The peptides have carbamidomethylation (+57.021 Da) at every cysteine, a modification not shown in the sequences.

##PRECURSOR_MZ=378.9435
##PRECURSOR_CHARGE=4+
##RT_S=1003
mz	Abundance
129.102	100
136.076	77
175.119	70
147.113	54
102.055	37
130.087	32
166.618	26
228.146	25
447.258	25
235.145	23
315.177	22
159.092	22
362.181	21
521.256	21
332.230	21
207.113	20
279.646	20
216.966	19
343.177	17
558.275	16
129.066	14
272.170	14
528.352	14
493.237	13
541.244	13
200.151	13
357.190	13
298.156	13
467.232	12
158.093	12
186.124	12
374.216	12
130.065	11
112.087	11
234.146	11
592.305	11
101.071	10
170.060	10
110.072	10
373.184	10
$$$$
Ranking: {"RAEQQGRPDDNVK": 0.90}
Modified residues: none | Elemental formula: C60H101N23O23 | Precursor mass error: +0.5 ppm | Intensity explained: 35% | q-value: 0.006 | Protein match: Adenylate kinase isoenzyme 5 (AK5, Q9Y6K8) | Residues: 257-269 | Residues whose order the peaks leave open: R1-A2, Q4-V12
Labelled peaks: 101.07 (imm. Q) | 102.06 (imm. E) | 112.09 (imm. R-NH3) | 129.10 (y1-H2O) | 130.09 (y1-NH3) | 147.11 (y1) | 200.15 (a2) | 228.15 (b2) | 298.16 (b5-H2O^2+) | 357.19 (b3) | 467.23 (b4-H2O)

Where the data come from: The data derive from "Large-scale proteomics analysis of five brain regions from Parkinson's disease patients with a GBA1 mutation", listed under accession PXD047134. Sampled organism(s): Homo sapiens. Conditions of this sample: material: brain tissue; clinical group: control. The protein sample was treated with trypsin for digestion. Spectra from Q Exactive HF, fragmentation method HCD.